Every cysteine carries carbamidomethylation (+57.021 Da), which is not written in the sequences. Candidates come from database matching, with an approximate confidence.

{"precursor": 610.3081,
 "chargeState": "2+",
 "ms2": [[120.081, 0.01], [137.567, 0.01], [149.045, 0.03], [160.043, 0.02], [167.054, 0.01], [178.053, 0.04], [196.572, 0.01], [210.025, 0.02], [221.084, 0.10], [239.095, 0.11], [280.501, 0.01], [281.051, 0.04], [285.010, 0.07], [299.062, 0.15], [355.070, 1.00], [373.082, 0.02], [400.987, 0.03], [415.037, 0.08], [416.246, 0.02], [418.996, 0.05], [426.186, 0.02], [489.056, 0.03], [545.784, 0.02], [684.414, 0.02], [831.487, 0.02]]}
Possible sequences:
* [+42.0106]-SSGDFGNPLRK | 90%
Mods: acetylation on the N-terminus
Chemical formula: C52H82N16O18
Backbone bonds with an ion: 3 of 10
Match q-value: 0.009
Taxon: Drosophila melanogaster
Matched peaks: 120.081 = Imm-F, 416.246 = y7^2, 545.784 = y10^2, 684.414 = y6, 831.487 = y7

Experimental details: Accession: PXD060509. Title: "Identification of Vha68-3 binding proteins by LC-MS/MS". Taxonomy: Drosophila melanogaster. The proteins had been digested by trypsin. Measurements were performed with Orbitrap Fusion Lumos as the instrument. Charge deconvolution was applied to those fragments whose charge was readable.